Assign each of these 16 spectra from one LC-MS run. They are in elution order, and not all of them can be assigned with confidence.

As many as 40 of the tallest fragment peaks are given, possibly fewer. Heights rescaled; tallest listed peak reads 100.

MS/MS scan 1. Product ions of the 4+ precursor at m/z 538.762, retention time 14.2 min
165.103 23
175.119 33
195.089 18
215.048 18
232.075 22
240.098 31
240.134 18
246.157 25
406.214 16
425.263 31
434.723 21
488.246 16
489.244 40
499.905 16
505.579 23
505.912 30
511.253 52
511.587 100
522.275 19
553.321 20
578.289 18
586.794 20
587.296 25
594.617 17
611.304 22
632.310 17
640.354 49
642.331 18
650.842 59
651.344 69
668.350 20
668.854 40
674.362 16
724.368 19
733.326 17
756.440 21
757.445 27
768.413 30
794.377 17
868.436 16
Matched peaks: 175.119 = y1+ +R; 246.157 = y2+ +A; 489.244 = y5+ +GGE; 674.362 = y6+ +K(cam); 406.214 = y7++ +H; 868.436 = y8+ +G; 434.723 = y8++; 794.377 = y14++; 594.617 = y16+++ +GH; 632.310 = y17+++ +L; 611.304 = y11-NH3++; 240.098 = b2-H2O+; 733.326 = b7-H2O+
First choice: EQLGHEGYQEIGHK(cam)GGEAR - 70%; EQLGHEGYQEIGH(cam)KGGEAR - 5%
Measured neutral mass: 2151.019 Da

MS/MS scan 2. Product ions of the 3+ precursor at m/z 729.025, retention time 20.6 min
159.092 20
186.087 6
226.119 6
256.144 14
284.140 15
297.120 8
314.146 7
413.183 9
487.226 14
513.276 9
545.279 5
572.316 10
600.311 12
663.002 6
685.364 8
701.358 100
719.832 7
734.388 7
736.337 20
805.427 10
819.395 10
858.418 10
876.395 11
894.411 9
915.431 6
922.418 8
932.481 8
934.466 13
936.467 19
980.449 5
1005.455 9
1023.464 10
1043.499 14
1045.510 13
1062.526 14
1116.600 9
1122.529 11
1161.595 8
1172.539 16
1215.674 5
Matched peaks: 734.388 = y6+; 805.427 = y7+ +A; 934.466 = y8+ +E; 1062.526 = y9+ +Q; 1161.595 = y10+ +V; 736.337 = b7+; 922.418 = b8+ +W; 1023.464 = b9+ +T; 1122.529 = b10+ +V; 1005.455 = b9-H2O+; 159.092 = imm. W
First choice: RYAGSSNWTVQEAAEC(cam)VKK as its M+1 isotope - 90%
Calculated monoisotopic mass: 2183.0430 Da | Measured neutral mass: 2184.053 Da (M+1 peak)

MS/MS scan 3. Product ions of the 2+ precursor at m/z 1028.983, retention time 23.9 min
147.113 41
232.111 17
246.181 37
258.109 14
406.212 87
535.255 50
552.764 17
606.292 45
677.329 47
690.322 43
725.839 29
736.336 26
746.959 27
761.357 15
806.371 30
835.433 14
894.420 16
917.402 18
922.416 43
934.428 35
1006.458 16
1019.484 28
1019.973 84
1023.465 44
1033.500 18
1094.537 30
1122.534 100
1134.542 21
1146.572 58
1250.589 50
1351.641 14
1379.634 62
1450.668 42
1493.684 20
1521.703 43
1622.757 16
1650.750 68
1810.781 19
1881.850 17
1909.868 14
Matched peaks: 147.113 = y1+ +K; 246.181 = y2+ +V; 406.212 = y3+ +C(cam); 606.292 = y5+ +AE; 677.329 = y6+ +A; 806.371 = y7+ +E; 934.428 = y8+ +Q; 1033.500 = y9+ +V; 1134.542 = y10+ +T; 736.336 = b7+; 922.416 = b8+ +W; 1023.465 = b9+ +T; 1122.534 = b10+ +V; 1250.589 = b11+ +Q; 1379.634 = b12+ +E; 690.322 = b12++; 1450.668 = b13+ +A; 725.839 = b13++; 1521.703 = b14+ +A; 761.357 = b14++; 1650.750 = b15+ +E; 1810.781 = b16+ +C(cam); 917.402 = y8-NH3+; 1881.850 = y17-H2O+; 552.764 = b10-H2O++; 894.420 = a8+; 1094.537 = a10+; 1351.641 = a12+; 1622.757 = a15+; 1019.484 = precursor-H2O++; 1019.973 = precursor-NH3++; 258.109 = int(QE)
First choice: RYAGSSNWTVQEAAEC(cam)VK as its M+1 isotope - 99%
Calculated monoisotopic mass: 2054.9480 Da | Measured neutral mass: 2055.951 Da (M+1 peak)

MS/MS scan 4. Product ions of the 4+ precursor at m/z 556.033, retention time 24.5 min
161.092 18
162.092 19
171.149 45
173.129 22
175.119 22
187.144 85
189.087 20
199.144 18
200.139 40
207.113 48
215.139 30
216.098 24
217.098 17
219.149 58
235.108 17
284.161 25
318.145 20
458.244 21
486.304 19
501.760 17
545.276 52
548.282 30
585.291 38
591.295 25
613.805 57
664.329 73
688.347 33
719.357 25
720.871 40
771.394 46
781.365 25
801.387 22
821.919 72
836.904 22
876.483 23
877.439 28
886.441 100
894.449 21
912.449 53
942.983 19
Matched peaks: 801.387 = y14++; 836.904 = y15++ +A; 894.449 = b16++; 200.139 = y2-H2O+; 219.149 = a2+
First choice: FVTSLAADM(ox)DDHILKNQSKA as its M+1 isotope - 55%
Measured neutral mass: 2220.103 Da (M+1 peak)

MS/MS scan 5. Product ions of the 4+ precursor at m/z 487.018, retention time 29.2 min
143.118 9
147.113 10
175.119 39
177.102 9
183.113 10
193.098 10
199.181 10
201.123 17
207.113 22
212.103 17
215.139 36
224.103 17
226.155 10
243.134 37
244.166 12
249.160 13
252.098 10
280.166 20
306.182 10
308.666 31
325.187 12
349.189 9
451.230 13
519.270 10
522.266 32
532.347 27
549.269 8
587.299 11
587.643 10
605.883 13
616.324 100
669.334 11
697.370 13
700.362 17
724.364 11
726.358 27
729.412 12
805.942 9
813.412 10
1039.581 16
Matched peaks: 147.113 = y1+ +K; 1039.581 = y9+; 805.942 = y15++; 306.182 = a3+
First choice: VSFSGIEGKPEDVLNPKK as its M+1 isotope - 45%
Measured neutral mass: 1944.043 Da (M+1 peak)

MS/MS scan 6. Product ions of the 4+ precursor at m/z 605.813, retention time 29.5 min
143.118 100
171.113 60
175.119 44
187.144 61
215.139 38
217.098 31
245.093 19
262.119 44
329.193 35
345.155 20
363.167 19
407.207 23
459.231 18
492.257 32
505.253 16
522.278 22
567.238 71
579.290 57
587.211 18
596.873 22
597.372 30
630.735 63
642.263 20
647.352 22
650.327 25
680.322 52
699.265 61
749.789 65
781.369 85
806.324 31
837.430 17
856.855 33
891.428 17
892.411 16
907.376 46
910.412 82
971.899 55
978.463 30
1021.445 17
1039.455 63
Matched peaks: no assignments
First choice: not identified
Measured neutral mass: 2419.223 Da

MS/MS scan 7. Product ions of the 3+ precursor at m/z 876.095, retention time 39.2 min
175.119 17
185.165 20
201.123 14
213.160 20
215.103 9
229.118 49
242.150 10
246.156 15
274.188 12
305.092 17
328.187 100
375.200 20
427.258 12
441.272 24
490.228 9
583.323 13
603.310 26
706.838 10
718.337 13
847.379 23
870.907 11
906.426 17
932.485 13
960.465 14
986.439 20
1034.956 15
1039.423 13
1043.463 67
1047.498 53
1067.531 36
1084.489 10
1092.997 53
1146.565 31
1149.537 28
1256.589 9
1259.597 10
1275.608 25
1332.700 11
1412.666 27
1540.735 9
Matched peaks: 175.119 = y1+ +R; 246.156 = y2+ +A; 375.200 = y3+ +E; 490.228 = y4+ +D; 603.310 = y5+ +I; 718.337 = y6+ +D; 847.379 = y7+ +E; 960.465 = y8+ +I; 1047.498 = y9+ +S; 1146.565 = y10+ +V; 1275.608 = y11+ +E; 1412.666 = y12+ +H; 706.838 = y12++; 1540.735 = y13+ +Q; 870.907 = y15++ +AE; 906.426 = y16++ +A; 986.439 = y17++ +C(cam); 1043.463 = y18++ +N; 1092.997 = y19++ +V; 1149.537 = y20++ +L; 1256.589 = y22++ +DV; 229.118 = b2+ +ID; 328.187 = b3+ +V; 441.272 = b4+ +L; 1034.956 = y18-NH3++; 1084.489 = y19-NH3++; 1067.531 = b10-H2O+; 201.123 = a2+; 185.165 = int(VL-CO); 213.160 = int(VL); 215.103 = int(DV); 427.258 = int(DVLV)
First choice: IDVLVNC(cam)AAEQHEVSIEDIDEAR as its M+1 isotope - 99%
Calculated monoisotopic mass: 2624.2388 Da | Measured neutral mass: 2625.263 Da (M+1 peak)

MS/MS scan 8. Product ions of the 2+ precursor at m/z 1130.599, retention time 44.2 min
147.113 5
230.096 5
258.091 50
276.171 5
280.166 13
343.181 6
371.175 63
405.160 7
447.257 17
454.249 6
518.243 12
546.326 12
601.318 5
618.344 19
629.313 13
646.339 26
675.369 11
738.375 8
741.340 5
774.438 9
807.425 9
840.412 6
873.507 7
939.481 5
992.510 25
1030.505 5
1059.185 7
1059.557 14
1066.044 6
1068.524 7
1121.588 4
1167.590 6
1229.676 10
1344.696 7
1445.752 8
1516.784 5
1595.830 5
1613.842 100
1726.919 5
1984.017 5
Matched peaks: 147.113 = y1+ +K; 447.257 = y5+; 546.326 = y6+ +V; 675.369 = y7+ +E; 774.438 = y8+ +V; 873.507 = y9+ +V; 1229.676 = y13+; 1344.696 = y14+ +D; 1445.752 = y15+ +T; 1516.784 = y16+ +A; 1613.842 = y17+ +P; 807.425 = y17++; 1726.919 = y18+ +I; 1984.017 = y20+ +PC(cam); 992.510 = y20++; 1066.044 = y21++ +F; 276.171 = b2+ +KF; 646.339 = b5+ +PC(cam)I; 1030.505 = b9+; 629.313 = b12++ +VAG; 1595.830 = y17-H2O+; 618.344 = a5+; 1121.588 = precursor-NH3++; 230.096 = int(PC(cam)-CO); 258.091 = int(PC(cam)); 371.175 = int(PC(cam)I); 405.160 = int(FPC(cam)); 518.243 = int(FPC(cam)I)
First choice: KFPC(cam)IPATDVAGEVVEVGSGVK as its M+1 isotope - 99%
Calculated monoisotopic mass: 2258.1617 Da | Measured neutral mass: 2259.183 Da (M+1 peak)

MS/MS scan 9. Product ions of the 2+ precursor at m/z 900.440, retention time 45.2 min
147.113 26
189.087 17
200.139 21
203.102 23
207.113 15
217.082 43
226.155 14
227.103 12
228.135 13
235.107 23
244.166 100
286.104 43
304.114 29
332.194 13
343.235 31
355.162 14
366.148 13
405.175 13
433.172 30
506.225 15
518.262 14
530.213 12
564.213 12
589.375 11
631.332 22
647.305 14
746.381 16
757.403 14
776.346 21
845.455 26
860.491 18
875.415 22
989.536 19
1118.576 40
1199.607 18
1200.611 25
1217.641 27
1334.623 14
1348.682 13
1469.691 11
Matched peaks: 147.113 = y1+ +K; 244.166 = y2+ +P; 343.235 = y3+ +V; 589.375 = y5+ +FV; 860.491 = y8+ +GDV; 989.536 = y9+ +E; 1118.576 = y10+ +E; 1217.641 = y11+ +V; 1348.682 = y12+ +M; 217.082 = b2+ +SE; 304.114 = b3+ +S; 226.155 = y2-H2O+; 1200.611 = y11-NH3+; 286.104 = b3-H2O+; 433.172 = b4-H2O+; 564.213 = b5-H2O+; 189.087 = a2+; 207.113 = int(SF-CO); 235.107 = int(SF); 366.148 = int(SFM)
First choice: SESFMVEEGDVFVVPK as its M+1 isotope - 99%
Calculated monoisotopic mass: 1797.8495 Da | Measured neutral mass: 1798.865 Da (M+1 peak)

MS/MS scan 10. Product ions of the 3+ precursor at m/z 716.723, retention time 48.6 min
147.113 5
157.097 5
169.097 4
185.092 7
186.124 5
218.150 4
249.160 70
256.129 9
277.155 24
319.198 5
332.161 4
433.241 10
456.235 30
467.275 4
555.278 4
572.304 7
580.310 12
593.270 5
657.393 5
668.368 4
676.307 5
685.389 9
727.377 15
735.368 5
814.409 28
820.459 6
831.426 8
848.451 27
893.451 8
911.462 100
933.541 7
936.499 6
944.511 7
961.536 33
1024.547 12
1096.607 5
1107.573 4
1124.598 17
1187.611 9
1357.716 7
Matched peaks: 147.113 = y1+ +K; 218.150 = y2+ +A; 319.198 = y3+ +T; 433.241 = y4+ +N; 580.310 = y5+ +F; 727.377 = y6+ +F; 814.409 = y7+ +S; 911.462 = y8+ +P; 456.235 = y8++; 1024.547 = y9+ +L; 1187.611 = y10+ +Y; 1357.716 = y12+ +GL; 936.499 = y16++; 277.155 = b2+ +YI; 848.451 = b7+; 961.536 = b8+ +L; 1124.598 = b9+ +Y; 893.451 = y8-H2O+; 831.426 = b7-NH3+; 944.511 = b8-NH3+; 1107.573 = b9-NH3+; 249.160 = a2+; 820.459 = a7+; 933.541 = a8+; 1096.607 = a9+; 157.097 = int(PS-CO); 185.092 = int(PS); 332.161 = int(PSF); 593.270 = int(PSFFN)
First choice: YIIESK(cam)GLYLPSFFNTAK - 60%; YIIE(cam)SKGLYLPSFFNTAK - 10%
Measured neutral mass: 2147.147 Da

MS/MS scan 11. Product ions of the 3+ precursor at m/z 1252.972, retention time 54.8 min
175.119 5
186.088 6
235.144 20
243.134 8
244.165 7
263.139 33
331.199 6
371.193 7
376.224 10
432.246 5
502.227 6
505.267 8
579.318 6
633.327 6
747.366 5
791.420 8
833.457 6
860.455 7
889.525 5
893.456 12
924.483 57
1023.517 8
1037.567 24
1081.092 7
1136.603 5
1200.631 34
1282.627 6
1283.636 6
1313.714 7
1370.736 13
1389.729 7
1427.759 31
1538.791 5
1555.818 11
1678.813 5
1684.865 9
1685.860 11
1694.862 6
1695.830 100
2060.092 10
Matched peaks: 175.119 = y1+ +R; 1081.092 = y19++; 186.088 = b2+ +NA
First choice: NAAEGSYDAVIVDSSDPIGPAKELFEKPFFQSVAR as its M+2 isotope - 40%
Measured neutral mass: 3755.894 Da (M+2 peak)

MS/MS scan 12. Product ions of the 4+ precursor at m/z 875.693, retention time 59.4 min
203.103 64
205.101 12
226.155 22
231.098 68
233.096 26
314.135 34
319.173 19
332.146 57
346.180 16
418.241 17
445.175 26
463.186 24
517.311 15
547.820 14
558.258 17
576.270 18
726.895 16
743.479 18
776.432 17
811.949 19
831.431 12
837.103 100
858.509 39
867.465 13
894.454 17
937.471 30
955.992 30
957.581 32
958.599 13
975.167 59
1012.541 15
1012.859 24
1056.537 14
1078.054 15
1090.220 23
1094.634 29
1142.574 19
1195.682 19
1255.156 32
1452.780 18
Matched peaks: 319.173 = y3+ +GSR; 418.241 = y4+ +V; 517.311 = y5+ +V; 743.479 = y7+ +LL; 858.509 = y8+ +D; 957.581 = y9+ +V; 1094.634 = y10+ +H; 547.820 = y10++; 1195.682 = y11+ +T; 1452.780 = y13+ +EQ; 726.895 = y13++; 776.432 = y14++ +V; 811.949 = y15++ +A; 955.992 = y17++ +C(cam)Q; 1012.541 = y18++ +I; 1078.054 = y19++ +M; 1142.574 = y20++ +E; 1255.156 = y22++ +PK; 837.103 = y22+++; 894.454 = y24+++ +GD; 937.471 = y25+++ +E; 975.167 = y26+++ +L; 1012.859 = y27+++ +I; 1056.537 = y28+++ +M; 1090.220 = y29+++ +T; 231.098 = b2+ +TE; 332.146 = b3+ +T; 463.186 = b4+ +M; 576.270 = b5+ +I; 867.465 = y16-NH3++; 314.135 = b3-H2O+; 445.175 = b4-H2O+; 558.258 = b5-H2O+; 203.103 = a2+; 205.101 = int(TM-CO); 226.155 = int(PK); 233.096 = int(TM); 346.180 = int(TMI)
First choice: TETMILEGDPKEMIC(cam)QAVEQTHVDLLVVGSR as its M+1 isotope - 99%
Calculated monoisotopic mass: 3497.7204 Da | Measured neutral mass: 3498.743 Da (M+1 peak)

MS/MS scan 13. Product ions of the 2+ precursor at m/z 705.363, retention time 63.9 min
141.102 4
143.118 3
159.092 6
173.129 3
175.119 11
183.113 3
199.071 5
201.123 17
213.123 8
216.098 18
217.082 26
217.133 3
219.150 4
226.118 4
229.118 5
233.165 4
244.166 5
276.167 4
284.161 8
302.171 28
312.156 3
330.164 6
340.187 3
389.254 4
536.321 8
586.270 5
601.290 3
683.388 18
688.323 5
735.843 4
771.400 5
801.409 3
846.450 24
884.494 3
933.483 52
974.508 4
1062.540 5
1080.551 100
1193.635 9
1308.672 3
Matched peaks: 175.119 = y1+ +R; 276.167 = y2+ +T; 389.254 = y3+ +L; 536.321 = y4+ +F; 683.388 = y5+ +F; 846.450 = y6+ +Y; 933.483 = y7+ +S; 1080.551 = y8+ +F; 1193.635 = y9+ +I; 1308.672 = y10+ +N(deam); 217.082 = b2+ +TN(deam); 330.164 = b3+ +I; 1062.540 = y8-H2O+; 199.071 = b2-H2O+; 312.156 = b3-H2O+; 302.171 = a3+; 201.123 = int(N(deam)I-CO); 229.118 = int(N(deam)I)
First choice: TN(deam)IFSYFFLTR - 98%
Calculated monoisotopic mass: 1408.7027 Da | Measured neutral mass: 1408.711 Da

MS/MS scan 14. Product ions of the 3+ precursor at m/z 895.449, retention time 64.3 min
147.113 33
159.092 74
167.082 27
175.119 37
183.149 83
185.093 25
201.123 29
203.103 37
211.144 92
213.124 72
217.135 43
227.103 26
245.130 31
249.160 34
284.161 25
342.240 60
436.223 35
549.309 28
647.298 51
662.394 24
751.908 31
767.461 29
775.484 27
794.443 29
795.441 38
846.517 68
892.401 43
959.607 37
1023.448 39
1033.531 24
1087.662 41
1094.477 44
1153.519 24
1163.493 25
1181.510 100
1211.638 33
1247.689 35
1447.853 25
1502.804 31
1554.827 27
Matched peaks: 147.113 = y1+ +K; 436.223 = y4+ +SAM; 549.309 = y5+ +L; 662.394 = y6+ +L; 775.484 = y7+ +L; 846.517 = y8+ +A; 959.607 = y9+ +I; 1087.662 = y11+ +GA; 1247.689 = y12+ +C(cam); 1502.804 = y15+ +PSA; 751.908 = y15++; 201.123 = b3++ +RML; 647.298 = b5+ +MN(deam); 892.401 = b8+ +GTS; 1023.448 = b9+ +M; 1094.477 = b10+ +A; 1181.510 = b11+ +S; 1163.493 = b11-H2O+; 1153.519 = a11+; 167.082 = int(SP-H2O); 185.093 = int(SP)
First choice: RMLMN(deam)GTSMASPSAC(cam)GAIALLLSAMK as its M+1 isotope - 90%
Calculated monoisotopic mass: 2682.3035 Da | Measured neutral mass: 2683.325 Da (M+1 peak)

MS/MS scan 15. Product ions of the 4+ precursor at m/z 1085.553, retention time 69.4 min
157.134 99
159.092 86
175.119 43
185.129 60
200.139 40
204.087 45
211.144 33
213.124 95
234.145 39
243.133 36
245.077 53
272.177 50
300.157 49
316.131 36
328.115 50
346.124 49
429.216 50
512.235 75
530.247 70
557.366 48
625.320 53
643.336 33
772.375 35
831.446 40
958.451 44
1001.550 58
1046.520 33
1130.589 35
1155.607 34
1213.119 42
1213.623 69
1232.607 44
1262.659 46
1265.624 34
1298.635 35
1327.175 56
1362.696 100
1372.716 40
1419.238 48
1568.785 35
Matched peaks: 234.145 = y2+ +SK; 557.366 = y5+ +PII; 831.446 = y7+ +C(cam)N; 1001.550 = y9+ +GI; 1130.589 = y10+ +E; 1372.716 = y12+ +EL; 1155.607 = y19++; 1213.119 = y20++ +D; 1262.659 = y21++ +V; 1327.175 = y22++ +E; 1362.696 = y23++ +A; 1419.238 = y24++ +L; 1568.785 = y27++ +GNQ; 185.129 = b2+ +AI; 300.157 = b3+ +D; 530.247 = b5+ +ET; 643.336 = b6+ +I; 772.375 = b7+ +E; 958.451 = b8+ +W; 512.235 = b5-H2O+; 625.320 = b6-H2O+; 157.134 = a2+; 211.144 = int(PI); 243.133 = int(IE); 245.077 = int(DE); 316.131 = int(EW); 328.115 = int(DET-H2O); 346.124 = int(DET); 429.216 = int(IEW); 159.092 = imm. W; 1213.623 = y20++ iso1
First choice: AIDETIEWIEGNQLAEVDEFEYKLKELEGIC(cam)NPIISK as its M+3 isotope - 95%
Calculated monoisotopic mass: 4335.1508 Da | Measured neutral mass: 4338.183 Da (M+3 peak)

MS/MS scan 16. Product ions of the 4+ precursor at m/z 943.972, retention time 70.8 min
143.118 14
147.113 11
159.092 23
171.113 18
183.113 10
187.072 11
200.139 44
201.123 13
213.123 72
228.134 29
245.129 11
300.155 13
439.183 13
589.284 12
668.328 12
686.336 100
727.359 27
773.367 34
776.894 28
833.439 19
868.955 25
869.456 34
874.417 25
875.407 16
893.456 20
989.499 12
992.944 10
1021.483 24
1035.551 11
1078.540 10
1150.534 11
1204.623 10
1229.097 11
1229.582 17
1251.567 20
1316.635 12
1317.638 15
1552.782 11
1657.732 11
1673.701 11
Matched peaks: 147.113 = y1+ +K; 589.284 = y5+; 686.336 = y6+ +P; 773.367 = y7+ +S; 874.417 = y8+ +T; 1021.483 = y9+ +F; 1150.534 = y10+ +E; 1251.567 = y11+ +T; 727.359 = b13++; 1552.782 = b14+ +V; 776.894 = b14++; 833.439 = b15++ +L; 868.955 = b16++ +A; 668.328 = y6-H2O+; 143.118 = int(AV-CO); 171.113 = int(AV); 183.113 = int(SL-H2O); 187.072 = int(EG); 201.123 = int(SL); 300.155 = int(LGE); 439.183 = int(PPED); 869.456 = b16++ iso1
First choice: YGFTAVDRPEGFLVLAVASLGEEVTEFTSPPEDTK as its M+1 isotope - 90%
Calculated monoisotopic mass: 3770.8567 Da | Measured neutral mass: 3771.859 Da (M+1 peak)

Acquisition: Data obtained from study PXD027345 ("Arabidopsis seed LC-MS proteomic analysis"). In terms of species, the sample is from Arabidopsis thaliana. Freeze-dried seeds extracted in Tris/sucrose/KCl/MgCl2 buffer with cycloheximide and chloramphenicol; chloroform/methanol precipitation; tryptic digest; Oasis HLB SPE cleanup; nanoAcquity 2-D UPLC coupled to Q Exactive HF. Recorded for this sample: strain: Columbia-0; material: germinating seeds; genotype: wild type; extract: total protein, chloroform/methanol precipitation, tryptic digest. Enzyme used for proteolysis: trypsin. MS2 spectra: HCD, acquired on Q Exactive HF.